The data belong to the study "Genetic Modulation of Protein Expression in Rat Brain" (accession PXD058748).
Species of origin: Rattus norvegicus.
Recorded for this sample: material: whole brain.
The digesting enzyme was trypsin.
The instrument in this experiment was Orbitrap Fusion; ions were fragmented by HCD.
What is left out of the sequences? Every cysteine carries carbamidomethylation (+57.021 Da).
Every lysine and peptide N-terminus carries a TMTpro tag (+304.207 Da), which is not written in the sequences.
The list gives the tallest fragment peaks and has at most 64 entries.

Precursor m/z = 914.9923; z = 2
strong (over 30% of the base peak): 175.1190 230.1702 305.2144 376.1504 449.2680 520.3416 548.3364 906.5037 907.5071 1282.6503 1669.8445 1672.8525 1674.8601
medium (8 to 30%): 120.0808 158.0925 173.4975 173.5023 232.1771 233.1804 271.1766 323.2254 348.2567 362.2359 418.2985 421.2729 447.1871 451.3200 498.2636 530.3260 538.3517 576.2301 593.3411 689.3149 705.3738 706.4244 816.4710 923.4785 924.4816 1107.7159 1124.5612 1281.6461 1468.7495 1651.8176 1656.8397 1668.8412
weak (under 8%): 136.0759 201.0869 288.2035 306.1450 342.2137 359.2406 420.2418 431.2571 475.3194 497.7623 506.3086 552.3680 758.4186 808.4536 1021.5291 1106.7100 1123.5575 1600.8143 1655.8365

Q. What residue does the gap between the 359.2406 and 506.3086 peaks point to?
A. Gap of 147.0680 observed, consistent with residue mass 147.0684 for phenylalanine (F).

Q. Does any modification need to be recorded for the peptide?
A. Negative.

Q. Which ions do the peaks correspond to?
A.
  175.12 y1+
  288.20 y2+
  359.24 y3+
  506.31 y4+
  593.34 y5+
  706.42 y6+
  906.50 y8+
  1021.53 y9+
  1281.65 y11+
  362.24 b1+
  449.27 b2+
  548.34 b3+
  808.45 b5+
  923.48 b6+
  1123.56 b8+
  158.09 y1-NH3+
  271.18 y2-NH3+
  342.21 y3-NH3+
  431.26 b2-H2O+
  530.33 b3-H2O+
  421.27 a2+
  520.34 a3+
  201.09 internal-AE
  306.15 internal-SFA
  376.15 internal-PYD
  447.19 internal-PYDA
  576.23 internal-PYDAE
  689.31 internal-PYDAEL
  120.08 immonium F
  136.08 immonium Y
  305.21 intact tag
  907.51 y8+ isotope
  924.48 b6+ isotope

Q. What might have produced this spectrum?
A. GSVPYDAELSFALR
Confidence in the match: 99%
Close rivals: none

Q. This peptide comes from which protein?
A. Alpha-1-syntrophin (Snta1, A0A8J8Y1B9), residues 350 to 363.